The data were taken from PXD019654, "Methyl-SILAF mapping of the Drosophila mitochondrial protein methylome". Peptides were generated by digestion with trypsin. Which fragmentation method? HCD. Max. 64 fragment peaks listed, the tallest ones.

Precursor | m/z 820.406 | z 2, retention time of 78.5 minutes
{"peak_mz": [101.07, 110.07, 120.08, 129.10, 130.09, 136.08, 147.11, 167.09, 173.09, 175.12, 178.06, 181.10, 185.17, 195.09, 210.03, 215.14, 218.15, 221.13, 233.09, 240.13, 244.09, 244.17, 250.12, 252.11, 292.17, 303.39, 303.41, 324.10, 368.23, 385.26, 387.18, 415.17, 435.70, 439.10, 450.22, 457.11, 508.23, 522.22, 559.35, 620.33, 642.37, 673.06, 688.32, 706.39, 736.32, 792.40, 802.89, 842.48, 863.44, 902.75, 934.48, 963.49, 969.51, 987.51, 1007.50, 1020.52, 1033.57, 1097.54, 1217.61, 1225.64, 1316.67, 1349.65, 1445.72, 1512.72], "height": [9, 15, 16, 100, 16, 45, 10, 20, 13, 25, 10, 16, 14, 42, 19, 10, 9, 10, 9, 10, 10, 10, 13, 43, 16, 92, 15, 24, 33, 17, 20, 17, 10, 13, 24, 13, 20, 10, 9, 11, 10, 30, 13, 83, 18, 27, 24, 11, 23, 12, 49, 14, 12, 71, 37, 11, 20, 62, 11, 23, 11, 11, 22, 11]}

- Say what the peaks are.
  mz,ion
1097.54,y10
934.48,y9
136.08,imm(Y)
252.11,b3
195.09,b2
792.40,y7
175.12,y1
863.44,y8
1225.64,y11
1445.72,y13
167.09,a2
387.18,a4
415.17,b4
120.08,imm(F)
110.07,imm(H)
688.32,b6-H2O

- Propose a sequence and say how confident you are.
  * GHGYKYAAGFLNEGR: very high